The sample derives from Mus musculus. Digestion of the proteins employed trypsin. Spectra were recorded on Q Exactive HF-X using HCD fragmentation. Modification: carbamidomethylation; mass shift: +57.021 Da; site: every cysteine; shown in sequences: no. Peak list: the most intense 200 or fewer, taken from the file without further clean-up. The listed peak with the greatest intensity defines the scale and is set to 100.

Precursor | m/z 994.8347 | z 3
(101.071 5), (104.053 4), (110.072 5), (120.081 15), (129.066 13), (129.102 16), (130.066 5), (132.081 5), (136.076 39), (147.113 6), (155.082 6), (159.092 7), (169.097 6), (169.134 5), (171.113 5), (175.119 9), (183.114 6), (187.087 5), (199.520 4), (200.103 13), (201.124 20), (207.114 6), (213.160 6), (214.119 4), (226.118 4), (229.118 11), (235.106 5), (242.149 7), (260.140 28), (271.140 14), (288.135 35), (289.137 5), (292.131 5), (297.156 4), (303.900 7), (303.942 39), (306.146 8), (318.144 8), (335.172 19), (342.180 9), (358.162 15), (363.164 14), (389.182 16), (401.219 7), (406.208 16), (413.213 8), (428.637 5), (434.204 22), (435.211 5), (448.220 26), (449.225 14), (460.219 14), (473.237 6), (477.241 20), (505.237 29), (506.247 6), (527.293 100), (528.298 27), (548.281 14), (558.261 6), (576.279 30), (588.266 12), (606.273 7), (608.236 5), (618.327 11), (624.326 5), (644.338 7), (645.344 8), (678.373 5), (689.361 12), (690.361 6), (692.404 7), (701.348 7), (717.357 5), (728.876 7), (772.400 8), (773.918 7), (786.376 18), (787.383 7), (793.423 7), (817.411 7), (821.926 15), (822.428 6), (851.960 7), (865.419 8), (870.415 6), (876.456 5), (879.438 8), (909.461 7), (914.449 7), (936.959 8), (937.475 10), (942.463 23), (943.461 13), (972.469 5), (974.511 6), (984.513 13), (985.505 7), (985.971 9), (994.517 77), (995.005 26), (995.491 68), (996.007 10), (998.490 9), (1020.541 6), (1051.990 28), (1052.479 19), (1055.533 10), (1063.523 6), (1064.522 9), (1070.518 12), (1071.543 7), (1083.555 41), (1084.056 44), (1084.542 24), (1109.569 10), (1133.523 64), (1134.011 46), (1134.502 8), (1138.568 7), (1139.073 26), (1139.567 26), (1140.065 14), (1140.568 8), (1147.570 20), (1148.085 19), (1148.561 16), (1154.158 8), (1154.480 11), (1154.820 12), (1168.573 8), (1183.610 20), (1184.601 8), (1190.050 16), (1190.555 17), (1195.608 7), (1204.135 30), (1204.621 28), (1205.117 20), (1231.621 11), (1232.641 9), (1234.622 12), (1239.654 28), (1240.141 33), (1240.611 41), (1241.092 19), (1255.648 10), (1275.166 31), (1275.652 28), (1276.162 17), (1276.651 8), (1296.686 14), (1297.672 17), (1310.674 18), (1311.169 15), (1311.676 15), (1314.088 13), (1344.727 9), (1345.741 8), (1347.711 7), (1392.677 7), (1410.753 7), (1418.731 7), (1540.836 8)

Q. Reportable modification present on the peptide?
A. No reportable modification.

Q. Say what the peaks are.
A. 175.119: y1; 527.293: y5; 786.376: y8; 942.463: y10; 1070.518: y11; 1183.610: y12; 1296.686: y13; 773.918: y15 2+; 851.960: y17 2+; 909.461: y18 2+; 1083.555: y21 2+; 1147.570: y22 2+; 1204.135: y23 2+; 1239.654: y24 2+; 1275.166: y25 2+; 1310.674: y26 2+; 129.066: b2; 200.103: b3; 363.164: b4; 434.204: b5; 505.237: b6; 576.279: b7; 689.361: b8; 817.411: b9; 413.213: y4-NH3; 207.114: y4-NH3 2+; 1138.568: y22-H2O 2+; 1139.073: y22-NH3 2+; 1195.608: y23-NH3 2+; 1418.731: y28-H2O 2+; 558.261: b7-H2O; 101.071: a2; 335.172: a4; 406.208: a5; 548.281: a7; 214.119: AAA internal; 292.131: GAY internal; 306.146: AYA internal; 110.072: imm. H; 136.076: imm. Y; 435.211: b5 iso1; 528.298: y5 iso1; 690.361: b8 iso1; 787.383: y8 iso1; 943.461: y10 iso1; 1084.056: y21 2+ iso1; 1139.567: y22-NH3 2+ iso1; 1140.065: y22-NH3 2+ iso2; 1140.568: y22-NH3 2+ iso3; 1311.169: y26 2+ iso1; 1311.676: y26 2+ iso2

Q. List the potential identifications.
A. AGAYAAALQGYQDGVHILLQGVSGDPSPAR
Probability correct: 0.90

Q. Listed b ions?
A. b2, b3, b4, b5, b6, b7, b8 and b9.